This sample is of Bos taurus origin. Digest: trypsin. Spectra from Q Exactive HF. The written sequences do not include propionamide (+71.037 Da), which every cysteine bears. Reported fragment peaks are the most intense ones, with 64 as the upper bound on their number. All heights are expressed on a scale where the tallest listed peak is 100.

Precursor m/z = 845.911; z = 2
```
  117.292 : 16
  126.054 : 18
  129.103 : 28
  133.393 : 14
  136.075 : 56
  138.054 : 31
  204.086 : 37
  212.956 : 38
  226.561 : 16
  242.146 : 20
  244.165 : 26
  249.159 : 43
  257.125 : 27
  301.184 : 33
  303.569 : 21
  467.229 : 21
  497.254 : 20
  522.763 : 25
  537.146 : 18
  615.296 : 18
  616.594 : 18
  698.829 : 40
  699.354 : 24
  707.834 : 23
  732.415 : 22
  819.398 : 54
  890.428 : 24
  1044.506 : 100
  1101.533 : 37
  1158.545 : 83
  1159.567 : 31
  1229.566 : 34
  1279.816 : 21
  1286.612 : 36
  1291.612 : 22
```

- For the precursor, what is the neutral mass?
  With 1.00728 as the proton mass, (m/z − 1.00728) × 2 = 1689.807 Da.

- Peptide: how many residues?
  19 residues.

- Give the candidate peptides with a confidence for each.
  * LYQGAGGPGAGGFGAQ(deam)GPK - 0.90

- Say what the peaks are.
  244.165 = y2 +PK, 301.184 = y3 +G, 819.398 = y9, 890.428 = y10 +A, 1044.506 = y12 +PG, 522.763 = y12 2+, 1101.533 = y13 +G, 1158.545 = y14 +G, 1229.566 = y15 +A, 615.296 = y15 2+, 1286.612 = y16 +G, 707.834 = y17 2+ +Q, 129.103 = y1-H2O, 249.159 = a2, 257.125 = int. QGA, 136.075 = imm. Y

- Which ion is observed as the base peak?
  For m/z 1044.506, the assignment is y12: the last 12 residues (PGAGGFGAQGPK), charge 1+.

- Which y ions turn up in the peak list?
  y2, y3, y9, y10, y12, y13, y14, y15, y16 and y17.

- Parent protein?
  Heat shock 70 kDa protein 1A (HSPA1A, Q27975), residues 610 to 628; number of other genes with the same peptide: 2.